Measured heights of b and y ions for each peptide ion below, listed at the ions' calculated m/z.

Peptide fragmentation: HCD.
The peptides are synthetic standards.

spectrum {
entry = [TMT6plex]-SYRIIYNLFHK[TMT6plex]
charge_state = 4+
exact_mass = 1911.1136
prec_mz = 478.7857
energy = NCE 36
  257.171|39.0 [y2²⁺]
  317.202|2.0 [b1]
  318.687|5.0 [b3²⁺]
  330.705|5.0 [y3²⁺]
  375.229|2.0 [b4²⁺]
  376.276|54.0 [y1]
  431.771|10.0 [b5²⁺]
  444.269|1.0 [y5²⁺]
  480.266|2.0 [b2]
  513.335|51.0 [y2]
  525.800|2.0 [y6²⁺]
  570.324|100.0 [b7²⁺]
  626.866|32.0 [b8²⁺]
  660.403|9.0 [y3]
  700.400|10.0 [b9²⁺]
  773.487|1.0 [y4]
  1025.598|2.0 [b6]
  1139.641|10.0 [b7]
  1252.725|3.0 [b8]
}

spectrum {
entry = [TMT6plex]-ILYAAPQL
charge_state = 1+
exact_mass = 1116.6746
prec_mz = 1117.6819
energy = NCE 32
  260.160|2.0 [y2]
  343.254|47.0 [b1]
  357.213|22.0 [y3]
  428.250|4.0 [y4]
  456.338|55.0 [b2]
  619.402|61.0 [b3]
  690.439|100.0 [b4]
  761.476|78.0 [b5]
  986.587|1.0 [b7]
}

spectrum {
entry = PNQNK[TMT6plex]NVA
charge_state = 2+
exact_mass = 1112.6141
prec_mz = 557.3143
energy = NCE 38
  212.103|100.0 [b2]
  340.162|27.0 [b3]
  406.235|51.0 [b5²⁺]
  463.256|34.0 [b6²⁺]
  512.790|21.0 [b7²⁺]
  660.424|32.0 [y4]
  774.467|55.0 [y5]
  902.526|38.0 [y6]
  1016.569|27.0 [y7]
}